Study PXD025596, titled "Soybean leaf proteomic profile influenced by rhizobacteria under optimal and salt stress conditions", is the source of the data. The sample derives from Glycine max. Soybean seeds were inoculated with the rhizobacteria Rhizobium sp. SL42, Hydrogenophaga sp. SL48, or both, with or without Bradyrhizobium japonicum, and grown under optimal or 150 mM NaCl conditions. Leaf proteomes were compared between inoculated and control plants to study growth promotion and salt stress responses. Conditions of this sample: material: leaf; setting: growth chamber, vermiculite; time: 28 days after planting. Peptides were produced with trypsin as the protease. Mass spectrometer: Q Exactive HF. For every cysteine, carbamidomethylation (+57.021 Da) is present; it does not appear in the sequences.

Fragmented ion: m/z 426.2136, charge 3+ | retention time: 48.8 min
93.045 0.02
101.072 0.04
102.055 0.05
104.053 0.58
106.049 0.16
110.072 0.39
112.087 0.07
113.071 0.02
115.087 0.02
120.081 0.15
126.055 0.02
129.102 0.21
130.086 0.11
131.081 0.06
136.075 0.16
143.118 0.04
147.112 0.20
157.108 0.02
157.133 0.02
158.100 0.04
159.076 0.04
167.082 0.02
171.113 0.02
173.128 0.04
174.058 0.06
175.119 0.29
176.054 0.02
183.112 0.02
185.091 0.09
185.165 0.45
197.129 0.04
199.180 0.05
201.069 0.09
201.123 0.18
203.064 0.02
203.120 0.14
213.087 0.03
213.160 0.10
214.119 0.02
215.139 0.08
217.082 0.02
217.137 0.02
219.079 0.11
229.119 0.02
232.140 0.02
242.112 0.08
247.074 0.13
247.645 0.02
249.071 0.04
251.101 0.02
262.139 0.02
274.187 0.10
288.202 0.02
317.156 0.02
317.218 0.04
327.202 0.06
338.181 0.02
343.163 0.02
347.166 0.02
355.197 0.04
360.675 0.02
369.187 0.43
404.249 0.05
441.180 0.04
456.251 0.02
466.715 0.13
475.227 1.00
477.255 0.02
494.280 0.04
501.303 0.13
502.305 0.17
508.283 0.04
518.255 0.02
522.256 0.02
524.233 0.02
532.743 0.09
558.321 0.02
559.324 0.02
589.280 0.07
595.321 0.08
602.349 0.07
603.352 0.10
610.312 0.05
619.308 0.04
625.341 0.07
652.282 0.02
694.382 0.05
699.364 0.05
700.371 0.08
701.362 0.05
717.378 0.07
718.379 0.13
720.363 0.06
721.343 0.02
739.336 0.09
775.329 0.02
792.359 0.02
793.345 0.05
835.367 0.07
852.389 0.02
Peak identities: 102.06 imm(E), 112.09 imm(R-NH3), 136.08 imm(Y), 157.11 y1-H2O, 175.12 y1, 185.17 a2, 213.16 b2, 247.65 y3++, 317.16 y7+++, 360.68 y5-NH3++, 369.19 y5++, 466.72 y7-NH3++, 475.23 y7++, 477.26 y3-NH3, 494.28 y3, 522.26 b5-H2O, 524.23 y8-NH3++, 532.74 y8++, 589.28 y9++, 835.37 y6-NH3, 852.39 y6
Candidates, best first: {"VLDPDNEYRR": 0.99}
PTMs: none
Calculated monoisotopic mass: 1275.6208 Da
Matched intensity: 36%
Bond coverage: 7 of 9
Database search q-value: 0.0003
Looks chimeric with: MDTPSGIK/2 at m/z 424.71, with 147.11 y1, 247.07 b2, 317.22 y3, 404.25 y4, 501.30 y5, 602.35 y6, 717.38 y7